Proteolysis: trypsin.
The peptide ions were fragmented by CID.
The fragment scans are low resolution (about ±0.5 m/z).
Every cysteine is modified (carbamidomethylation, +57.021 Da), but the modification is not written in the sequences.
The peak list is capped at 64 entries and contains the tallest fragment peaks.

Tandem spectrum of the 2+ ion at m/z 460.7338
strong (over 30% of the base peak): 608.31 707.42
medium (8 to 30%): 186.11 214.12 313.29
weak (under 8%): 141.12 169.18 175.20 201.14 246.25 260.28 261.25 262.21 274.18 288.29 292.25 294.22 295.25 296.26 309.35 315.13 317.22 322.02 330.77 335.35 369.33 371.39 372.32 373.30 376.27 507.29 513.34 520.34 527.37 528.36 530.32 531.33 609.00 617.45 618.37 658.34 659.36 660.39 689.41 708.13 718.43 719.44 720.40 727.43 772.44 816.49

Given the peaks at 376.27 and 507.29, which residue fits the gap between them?
Peak-to-peak difference 131.02; matches methionine (M), residue mass 131.04.

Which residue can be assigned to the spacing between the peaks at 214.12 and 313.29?
Observed difference: 99.17. Matching residue: valine (V). Residue mass: 99.07.

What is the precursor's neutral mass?
Taking the proton mass 1.00728 off the m/z and then multiplying by 2 gives 919.453 Da.

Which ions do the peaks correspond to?
| m/z | ion |
|---|---|
| 376.27 | y3 |
| 507.29 | y4 |
| 608.31 | y5 |
| 707.42 | y6 |
| 214.12 | b2 |
| 313.29 | b3 |
| 659.36 | b6 |
| 689.41 | y6-H2O |
| 186.11 | a2 |
| 660.39 | b6 13C |

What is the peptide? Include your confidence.
* NVVTMNSR	99%

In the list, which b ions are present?
b2, b3 and b6.

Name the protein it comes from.
Transcription elongation factor GreAB (B9G79_16805, A0A1Z3NCE6, Bdellovibrio bacteriovorus), residues 52 to 59 (shared; other genes: 2).